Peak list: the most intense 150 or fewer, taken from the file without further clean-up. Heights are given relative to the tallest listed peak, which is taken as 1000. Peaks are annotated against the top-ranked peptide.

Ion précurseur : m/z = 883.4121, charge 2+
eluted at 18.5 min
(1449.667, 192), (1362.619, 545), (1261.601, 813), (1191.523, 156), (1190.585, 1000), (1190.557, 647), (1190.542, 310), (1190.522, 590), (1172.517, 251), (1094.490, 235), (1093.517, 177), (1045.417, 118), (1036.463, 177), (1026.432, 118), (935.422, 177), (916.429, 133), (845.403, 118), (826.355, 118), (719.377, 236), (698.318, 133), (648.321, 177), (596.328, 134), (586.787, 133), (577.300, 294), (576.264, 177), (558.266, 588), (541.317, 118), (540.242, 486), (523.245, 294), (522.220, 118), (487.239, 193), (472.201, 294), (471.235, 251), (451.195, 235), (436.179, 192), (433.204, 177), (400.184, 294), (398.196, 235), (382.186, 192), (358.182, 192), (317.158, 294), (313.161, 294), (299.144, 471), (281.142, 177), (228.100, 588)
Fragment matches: 577.300 [y5], 648.321 [y6 +A], 719.377 [y7 +A], 935.422 [y9 +SE], 1036.463 [y10 +T], 1093.517 [y11 +G], 1190.557 [y12 +P], 1261.601 [y13 +A], 1362.619 [y14 +T], 1449.667 [y15 +S], 317.158 [b4], 576.264 [b7 +STA], 1172.517 [y12-H2O], 586.787 [y12-H2O++], 228.100 [b3-H2O], 299.144 [b4-H2O], 558.266 [b7-H2O], 472.201 [internal-PGTSE]
Candidate: SSAASTAPGTSEAATEAEK - almost certain, 99%
Formula: C70H116N20O33
Theoretical neutral mass: 1764.8014 Da
Precursor error: +4.7 ppm
Matched intensity: 49%
Cleavages seen: 10 of 18
Neutral mass: 1764.810 Da
Residues the ladder does not order: S1-A4, S11-E12, T15-K19

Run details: The study's record names Arabidopsis thaliana and Zea mays. Cleavage enzyme: trypsin. Recorded on TripleTOF 5600.